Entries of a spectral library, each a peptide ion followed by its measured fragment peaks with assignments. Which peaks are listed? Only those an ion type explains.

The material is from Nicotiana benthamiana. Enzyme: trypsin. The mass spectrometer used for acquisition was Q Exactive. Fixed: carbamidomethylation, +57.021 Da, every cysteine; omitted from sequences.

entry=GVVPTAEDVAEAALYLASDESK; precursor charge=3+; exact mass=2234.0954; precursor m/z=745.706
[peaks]
102.0553  22 <immonium E>
129.1021  73 <a2>
130.0860  11 <y1-NH3>
136.0755  100 <immonium Y>
147.1125  16 <y1>
157.0968  57 <b2>
171.1128  11 <internal-VA>
185.1281  10 <internal-AL>
199.1079  13 <internal-PT>
201.0867  13 <internal-AE>
234.1444  36 <y2>
249.1595  24 <internal-LY-CO>
256.1647  44 <b3>
277.1542  15 <internal-LY>
399.1892  18 <internal-PTAE>
478.2170  27 <y4>
514.2114  25 <internal-PTAED>
565.2451  55 <y5>
636.2820  88 <y6>
749.3651  54 <y7>
912.4315  78 <y8>
1025.5056  33 <y9>
1068.5198  20 <b11>
1096.5466  17 <y10>
1167.5768  16 <y11>
1367.6544  13 <y13>
Assignment confidence: 99%